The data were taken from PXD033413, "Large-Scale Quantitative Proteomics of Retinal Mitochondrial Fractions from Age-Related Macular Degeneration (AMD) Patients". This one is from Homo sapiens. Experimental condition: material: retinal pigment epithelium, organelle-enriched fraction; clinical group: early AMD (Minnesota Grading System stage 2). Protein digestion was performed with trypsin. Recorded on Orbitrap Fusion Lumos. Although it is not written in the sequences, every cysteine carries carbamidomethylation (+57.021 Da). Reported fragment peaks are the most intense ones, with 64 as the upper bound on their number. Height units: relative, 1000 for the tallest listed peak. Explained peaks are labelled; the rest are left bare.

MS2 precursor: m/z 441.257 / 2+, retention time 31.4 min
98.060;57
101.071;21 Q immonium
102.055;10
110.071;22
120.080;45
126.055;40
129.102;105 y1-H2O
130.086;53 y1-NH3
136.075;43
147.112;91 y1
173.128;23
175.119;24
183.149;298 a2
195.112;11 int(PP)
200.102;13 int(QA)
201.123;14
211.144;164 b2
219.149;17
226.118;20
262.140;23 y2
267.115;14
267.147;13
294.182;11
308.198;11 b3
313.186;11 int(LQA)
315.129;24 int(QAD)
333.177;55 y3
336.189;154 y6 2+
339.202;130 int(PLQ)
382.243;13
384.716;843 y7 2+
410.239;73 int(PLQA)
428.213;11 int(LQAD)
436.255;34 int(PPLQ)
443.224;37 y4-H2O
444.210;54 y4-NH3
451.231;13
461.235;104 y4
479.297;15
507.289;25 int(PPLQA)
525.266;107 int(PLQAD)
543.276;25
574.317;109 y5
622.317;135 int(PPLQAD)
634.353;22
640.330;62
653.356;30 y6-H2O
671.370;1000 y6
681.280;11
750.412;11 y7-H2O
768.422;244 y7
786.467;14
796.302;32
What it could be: {"IPPLQADK": 0.99}
Modifications: none | Backbone bonds with an ion: 7 of 7 | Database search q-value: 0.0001 | Protein: Retinoid isomerohydrolase (RPE65, Q16518) | Precursor neutral mass: 880.499 Da | Residues whose order the peaks leave open: none